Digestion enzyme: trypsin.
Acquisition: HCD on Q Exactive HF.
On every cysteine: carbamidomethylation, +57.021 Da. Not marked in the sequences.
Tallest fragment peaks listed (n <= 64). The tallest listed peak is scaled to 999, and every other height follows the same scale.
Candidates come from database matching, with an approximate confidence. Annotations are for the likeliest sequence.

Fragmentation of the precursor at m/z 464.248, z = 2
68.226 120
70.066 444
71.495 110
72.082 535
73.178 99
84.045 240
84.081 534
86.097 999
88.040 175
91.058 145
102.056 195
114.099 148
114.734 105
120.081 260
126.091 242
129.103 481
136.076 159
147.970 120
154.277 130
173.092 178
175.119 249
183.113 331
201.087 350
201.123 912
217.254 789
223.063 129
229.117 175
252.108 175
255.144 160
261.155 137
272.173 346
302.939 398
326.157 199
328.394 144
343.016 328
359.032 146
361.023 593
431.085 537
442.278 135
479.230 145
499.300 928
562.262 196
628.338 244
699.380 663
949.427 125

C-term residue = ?
R (arginine).

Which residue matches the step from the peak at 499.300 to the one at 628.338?
gap=129.038; residue=glutamate (E); residue mass=129.043

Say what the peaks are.
ion	m/z
imm. P	70.07
imm. V	72.08
imm. E-H2O	84.05
imm. L/I	86.10
a1	102.06
int AE-CO	173.09
y1	175.12
int AE	201.09
a2	201.12
b2	229.12
y2-NH3	255.14
y2	272.17
y4	442.28
y5	499.30
y6	628.34
y7	699.38

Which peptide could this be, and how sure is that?
EVAEGGLPR
Est. probability: 99%

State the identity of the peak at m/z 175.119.
m/z 175.119 is due to y1, that is, the last residue (R), charge 1+.

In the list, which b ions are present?
b2.

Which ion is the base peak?
That peak, m/z 86.097, is imm. L/I: the immonium ion of leucine or isoleucine.

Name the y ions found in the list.
y1, y2, y4, y5, y6 and y7.